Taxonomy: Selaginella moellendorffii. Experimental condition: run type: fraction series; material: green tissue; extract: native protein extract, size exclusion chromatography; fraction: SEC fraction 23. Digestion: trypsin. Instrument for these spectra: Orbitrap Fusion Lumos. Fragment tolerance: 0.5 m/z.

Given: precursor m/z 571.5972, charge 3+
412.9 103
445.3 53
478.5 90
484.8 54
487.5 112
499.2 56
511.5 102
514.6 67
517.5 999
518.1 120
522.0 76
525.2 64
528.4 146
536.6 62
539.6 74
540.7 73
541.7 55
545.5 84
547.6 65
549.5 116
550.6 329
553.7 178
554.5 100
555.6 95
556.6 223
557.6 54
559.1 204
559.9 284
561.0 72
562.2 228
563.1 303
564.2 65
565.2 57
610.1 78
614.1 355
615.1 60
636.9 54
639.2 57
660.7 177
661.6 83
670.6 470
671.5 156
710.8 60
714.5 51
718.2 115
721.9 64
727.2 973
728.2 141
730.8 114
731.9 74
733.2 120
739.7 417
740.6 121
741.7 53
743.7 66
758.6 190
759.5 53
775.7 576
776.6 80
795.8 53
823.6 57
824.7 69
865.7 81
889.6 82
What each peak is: 556.6: y_4, 758.6: y_6 +SD, 889.6: y_7 +M, 614.1: y_10^2 +AEH, 670.6: y_11^2 +L, 727.2: y_12^2 +L, 775.7: y_13^2 +P, 517.5: y_13^3, 487.5: b_4, 824.7: b_7 +AEH, 412.9: b_7^2, 478.5: b_8^2 +M, 522.0: b_9^2 +S, 557.6: y_4 M+1, 759.5: y_6 M+1
First choice: YPLLAEHMSDYM(ox)AR - very high
Modified residues: oxidation on M12
Chemical formula: C75H113N19O23S2
Error: -0.0 ppm
Bond coverage: 8 of 13
Observed mass: 1711.770 Da